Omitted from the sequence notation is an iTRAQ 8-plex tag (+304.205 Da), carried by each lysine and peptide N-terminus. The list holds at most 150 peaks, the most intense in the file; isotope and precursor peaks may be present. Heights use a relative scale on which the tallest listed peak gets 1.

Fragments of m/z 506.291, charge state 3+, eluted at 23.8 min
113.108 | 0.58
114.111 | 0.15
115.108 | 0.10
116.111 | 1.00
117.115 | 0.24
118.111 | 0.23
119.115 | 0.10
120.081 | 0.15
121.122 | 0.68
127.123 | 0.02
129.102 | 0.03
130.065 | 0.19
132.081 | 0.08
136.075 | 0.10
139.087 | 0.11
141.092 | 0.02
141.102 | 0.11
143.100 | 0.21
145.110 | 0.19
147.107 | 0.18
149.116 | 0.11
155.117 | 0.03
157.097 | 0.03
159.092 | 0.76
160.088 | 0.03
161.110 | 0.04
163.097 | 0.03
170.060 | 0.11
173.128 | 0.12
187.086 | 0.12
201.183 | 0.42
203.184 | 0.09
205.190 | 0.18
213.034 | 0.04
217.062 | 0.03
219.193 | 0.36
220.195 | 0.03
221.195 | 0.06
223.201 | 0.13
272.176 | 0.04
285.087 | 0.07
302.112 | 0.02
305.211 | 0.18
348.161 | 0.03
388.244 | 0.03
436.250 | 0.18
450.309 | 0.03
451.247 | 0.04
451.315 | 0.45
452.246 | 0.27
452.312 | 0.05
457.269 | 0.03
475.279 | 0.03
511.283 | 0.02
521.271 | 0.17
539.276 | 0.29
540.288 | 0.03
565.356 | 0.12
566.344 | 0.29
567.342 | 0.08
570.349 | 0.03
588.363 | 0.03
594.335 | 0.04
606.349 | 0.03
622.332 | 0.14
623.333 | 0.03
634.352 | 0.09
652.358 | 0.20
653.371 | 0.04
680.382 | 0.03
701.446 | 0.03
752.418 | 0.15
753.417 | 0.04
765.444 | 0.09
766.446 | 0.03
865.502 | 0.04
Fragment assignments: y1 (451.315), y2 (566.344), y3 (752.418), y4 (865.502), b1 (452.246), b2 (539.276), b3 (652.358), b4 (765.444), b2-CH4SO (475.279), b2-H2O (521.271), b3-CH4SO (588.363), b3-H2O (634.352), b4-CH4SO (701.446), a2 (511.283), W immonium (159.092), intact tag (305.211), reporter ion (113.108), reporter ion (114.111), reporter ion (115.108), reporter ion (116.111), reporter ion (117.115), reporter ion (118.111), reporter ion (119.115), reporter ion (121.122), y2+i (567.342), y3+i (753.417), b4+i (766.446)
Candidates:
1) M(ox)SIIWDK (50%)
2) M(ox)SLIWDK (50%)
Leucine and isoleucine cannot be told apart here.
Observed mass: 1515.851 Da

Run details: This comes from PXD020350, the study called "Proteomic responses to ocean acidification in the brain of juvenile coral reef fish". Derived from Acanthochromis polyacanthus. Conditions of this sample: material: whole brain; time: juvenile, 5 weeks old; extract: protein, tryptic peptides, SCX fractionated; mixed channels: control and elevated CO2 (short-term, long-term, inter-generational) for sensitive and tolerant parental phenotypes. Protease for the digest: trypsin. The measurements were made on Q Exactive HF.